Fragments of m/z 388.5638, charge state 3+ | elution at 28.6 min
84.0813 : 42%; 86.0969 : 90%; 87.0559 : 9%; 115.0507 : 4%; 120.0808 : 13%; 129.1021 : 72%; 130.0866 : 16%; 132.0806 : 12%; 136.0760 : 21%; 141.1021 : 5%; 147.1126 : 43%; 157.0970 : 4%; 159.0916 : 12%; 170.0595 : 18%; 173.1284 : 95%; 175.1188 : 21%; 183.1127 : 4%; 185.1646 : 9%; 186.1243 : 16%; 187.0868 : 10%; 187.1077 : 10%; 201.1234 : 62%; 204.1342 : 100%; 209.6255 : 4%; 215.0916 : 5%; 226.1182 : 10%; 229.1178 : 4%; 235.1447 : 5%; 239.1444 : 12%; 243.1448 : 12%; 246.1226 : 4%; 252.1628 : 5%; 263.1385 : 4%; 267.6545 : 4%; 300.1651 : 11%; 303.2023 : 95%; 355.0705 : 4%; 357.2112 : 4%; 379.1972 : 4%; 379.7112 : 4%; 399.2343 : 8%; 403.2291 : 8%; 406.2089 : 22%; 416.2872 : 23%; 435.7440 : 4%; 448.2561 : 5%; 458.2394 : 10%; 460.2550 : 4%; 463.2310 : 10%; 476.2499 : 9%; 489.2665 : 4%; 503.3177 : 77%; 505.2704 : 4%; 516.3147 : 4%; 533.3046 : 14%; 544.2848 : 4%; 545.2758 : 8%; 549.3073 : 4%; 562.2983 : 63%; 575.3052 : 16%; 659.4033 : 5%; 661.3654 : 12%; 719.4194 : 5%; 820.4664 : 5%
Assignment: NKYVGVSLVGK
Assignment confidence: 0.99
Molecular formula: C53H90N14O15
Monoisotopic mass: 1162.6710 Da
Precursor mass error: -1.2 ppm
Intensity explained: 78%
Backbone bonds with an ion: 9 of 10
Measured neutral mass: 1162.670 Da
Assignments: 84.0813 -> imm. K-NH3, 86.0969 -> imm. L/I, 87.0559 -> a1, 129.1021 -> y1-H2O, 130.0866 -> y1-NH3, 136.0760 -> imm. Y, 147.1126 -> y1, 157.0970 -> internal VG, 173.1284 -> internal SL-CO, 183.1127 -> internal SL-H2O, 186.1243 -> y2-H2O, 187.1077 -> y2-NH3, 201.1234 -> internal SL, 204.1342 -> y2, 226.1182 -> b2-NH3, 235.1447 -> internal YV-CO, 243.1448 -> b2, 252.1628 -> y5^2, 263.1385 -> internal YV, 303.2023 -> y3, 357.2112 -> internal GVSL, 406.2089 -> b3, 416.2872 -> y4, 448.2561 -> internal KYVG, 503.3177 -> y5, 516.3147 -> y10-H2O^2, 544.2848 -> b5-H2O, 545.2758 -> b5-NH3, 562.2983 -> b5, 659.4033 -> y7, 661.3654 -> b6

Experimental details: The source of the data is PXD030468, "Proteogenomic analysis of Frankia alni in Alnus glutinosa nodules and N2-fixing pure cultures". Conditions of this sample: organism: Frankia alni; strain: ACN14a. Proteins were digested with trypsin. Spectra were acquired on Q Exactive HF.